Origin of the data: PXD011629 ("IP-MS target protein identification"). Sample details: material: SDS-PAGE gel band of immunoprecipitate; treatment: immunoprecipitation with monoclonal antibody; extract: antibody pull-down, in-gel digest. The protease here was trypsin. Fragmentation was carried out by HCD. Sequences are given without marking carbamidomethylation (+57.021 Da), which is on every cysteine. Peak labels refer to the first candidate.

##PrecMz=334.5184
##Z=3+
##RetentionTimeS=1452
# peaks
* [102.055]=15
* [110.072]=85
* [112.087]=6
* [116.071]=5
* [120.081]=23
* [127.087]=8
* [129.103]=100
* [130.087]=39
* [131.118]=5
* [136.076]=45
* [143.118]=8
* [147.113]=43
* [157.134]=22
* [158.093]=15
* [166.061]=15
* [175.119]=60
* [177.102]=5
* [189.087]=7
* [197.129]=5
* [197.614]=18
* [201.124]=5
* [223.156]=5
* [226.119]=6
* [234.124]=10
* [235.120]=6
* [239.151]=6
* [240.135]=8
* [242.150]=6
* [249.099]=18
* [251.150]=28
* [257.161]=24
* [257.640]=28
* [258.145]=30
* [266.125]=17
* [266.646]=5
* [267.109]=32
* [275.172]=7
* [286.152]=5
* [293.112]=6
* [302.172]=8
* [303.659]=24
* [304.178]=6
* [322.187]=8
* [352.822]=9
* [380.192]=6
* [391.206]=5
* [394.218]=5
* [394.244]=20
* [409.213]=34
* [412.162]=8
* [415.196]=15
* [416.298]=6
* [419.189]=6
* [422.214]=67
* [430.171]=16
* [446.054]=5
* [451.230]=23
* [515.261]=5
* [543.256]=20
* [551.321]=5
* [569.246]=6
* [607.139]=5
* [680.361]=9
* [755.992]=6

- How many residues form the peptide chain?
  Number of residues: 8.

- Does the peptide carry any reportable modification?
  Negative.

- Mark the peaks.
  * 129.103 = y_1-H2O
* 110.072 = imm H
* 136.076 = imm Y
* 147.113 = y_1
* 130.087 = y_1-NH3
* 409.213 = y_6 2+
* 258.145 = y_2-NH3
* 257.161 = y_2-H2O
* 451.230 = b_4
* 157.134 = a_2
* 543.256 = IHEY internal
* 430.171 = HEY internal
* 102.055 = imm E
* 680.361 = y_5
* 412.162 = HEY-H2O internal
* 322.187 = b_3
* 275.172 = y_2
* 304.178 = b_3-H2O
* 226.119 = b_4 2+
* 380.192 = IHE internal
* 551.321 = y_4

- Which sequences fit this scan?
  - AIHEYLQK (prob. 98%)

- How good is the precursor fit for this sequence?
  m/z (calc) = 334.5187; error = -0.8 ppm.

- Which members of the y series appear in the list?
  y1, y2, y4, y5 and y6.

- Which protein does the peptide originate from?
  Nesprin-1 (SYNE1, Q8NF91, Homo sapiens), residues 6945 to 6952.

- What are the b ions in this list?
  b3 and b4.